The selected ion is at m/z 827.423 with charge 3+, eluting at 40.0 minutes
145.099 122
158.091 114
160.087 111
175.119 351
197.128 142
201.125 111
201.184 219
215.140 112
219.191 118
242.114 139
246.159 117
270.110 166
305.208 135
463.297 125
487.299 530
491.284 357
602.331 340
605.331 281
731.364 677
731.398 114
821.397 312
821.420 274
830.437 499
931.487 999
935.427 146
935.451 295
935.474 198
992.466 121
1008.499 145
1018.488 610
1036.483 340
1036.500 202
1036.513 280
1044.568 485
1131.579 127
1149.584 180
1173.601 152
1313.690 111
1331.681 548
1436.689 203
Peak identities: 158.091 y1-NH3 | 175.119 y1 | 197.128 internal TL-H2O | 201.125 internal TV | 215.140 internal TL | 246.159 y2 | 463.297 a1 | 487.299 y4 | 491.284 b1 | 602.331 y5 | 605.331 b2 | 731.364 y6 | 821.420 b4 | 830.437 y7 | 931.487 y8 | 935.451 b5 | 1008.499 a6 | 1018.488 b6-H2O | 1036.500 b6 | 1044.568 y9 | 1131.579 b7-H2O | 1149.584 b7 | 1173.601 y10 | 1313.690 y12-H2O | 1331.681 y12 | 1436.689 b10
Match: (itraq8)-WNTDNTLGTEITVEDQLAR - 0.99
Modified residues: an iTRAQ 8-plex tag on the N-terminus | Molecular formula: C99[13C]7H170N29[15N]O38 | Theoretical neutral mass: 2479.2498 Da | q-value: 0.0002 | Protein's organism: Mus musculus | Precursor neutral mass: 2479.247 Da

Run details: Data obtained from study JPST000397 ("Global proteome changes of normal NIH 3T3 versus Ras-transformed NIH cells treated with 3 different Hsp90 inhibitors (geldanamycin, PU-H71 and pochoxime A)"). Species sampled: Mus musculus. Protease used: trypsin. Spectrometer: TripleTOF 5600.